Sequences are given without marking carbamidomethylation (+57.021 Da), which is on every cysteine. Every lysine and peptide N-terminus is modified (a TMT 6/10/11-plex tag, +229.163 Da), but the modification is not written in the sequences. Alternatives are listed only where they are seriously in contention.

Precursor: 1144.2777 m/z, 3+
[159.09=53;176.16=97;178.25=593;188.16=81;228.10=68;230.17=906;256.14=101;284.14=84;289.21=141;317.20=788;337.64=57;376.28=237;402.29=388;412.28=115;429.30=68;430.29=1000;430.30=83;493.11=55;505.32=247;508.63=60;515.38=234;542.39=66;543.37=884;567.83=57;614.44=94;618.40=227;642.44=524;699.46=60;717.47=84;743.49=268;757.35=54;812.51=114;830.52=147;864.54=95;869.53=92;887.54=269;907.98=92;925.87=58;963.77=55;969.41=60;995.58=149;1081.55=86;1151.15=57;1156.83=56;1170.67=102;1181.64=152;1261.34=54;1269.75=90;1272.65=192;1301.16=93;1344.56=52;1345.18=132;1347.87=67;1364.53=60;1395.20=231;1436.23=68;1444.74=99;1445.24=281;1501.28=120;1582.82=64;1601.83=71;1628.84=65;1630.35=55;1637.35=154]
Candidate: SIIVTSGPWVAFEQSN[+0.9840]FRGEMFVLEK
Assignment confidence: 50%
Competing matches: SIIVTSGPWVAFEQ[+0.9840]SNFRGEMFVLEK [35%]
Taxon: Bos taurus; Measured neutral mass: 3429.811 Da
Peak labels (top candidate):
[159.09=53 (immonium W);176.16=97 (?);178.25=593 (?);188.16=81 (?);228.10=68 (?);230.17=906 (intact tag);256.14=101 (PW-CO internal);284.14=84 (PW internal);289.21=141 (a1);317.20=788 (b1);337.64=57 (?);376.28=237 (y1);402.29=388 (a2);412.28=115 (b2-H2O);429.30=68 (?);430.29=1000 (b2);430.30=83 (?);493.11=55 (?);505.32=247 (y2);508.63=60 (?);515.38=234 (a3);542.39=66 (?);543.37=884 (b3);567.83=57 (?);614.44=94 (a4);618.40=227 (y3);642.44=524 (b4);699.46=60 (y4-H2O);717.47=84 (y4);743.49=268 (b5);757.35=54 (?);812.51=114 (b6-H2O);830.52=147 (b6);864.54=95 (y5);869.53=92 (b7-H2O);887.54=269 (b7);907.98=92 (?);925.87=58 (?);963.77=55 (?);969.41=60 (?);995.58=149 (y6);1081.55=86 (y16++);1151.15=57 (?);1156.83=56 (?);1170.67=102 (b9);1181.64=152 (y8);1261.34=54 (?);1269.75=90 (b10);1272.65=192 (y19++);1301.16=93 (y20++);1344.56=52 (?);1345.18=132 (?);1347.87=67 (?);1364.53=60 (?);1395.20=231 (y22++);1436.23=68 (?);1444.74=99 (y23++);1445.24=281 (y23++ M+1);1501.28=120 (?);1582.82=64 (y11-NH3);1601.83=71 (?);1628.84=65 (?);1630.35=55 (?);1637.35=154 (?)]

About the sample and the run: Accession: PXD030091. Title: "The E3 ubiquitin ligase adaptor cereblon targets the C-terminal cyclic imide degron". Species in the dataset: Homo sapiens and Bos taurus. Sample details: material: eye lens; extract: tryptic peptides, high-pH reversed-phase fraction; fraction: 4. The peptides come from proteins digested with trypsin. How were the spectra acquired? On Orbitrap Fusion Lumos, using HCD.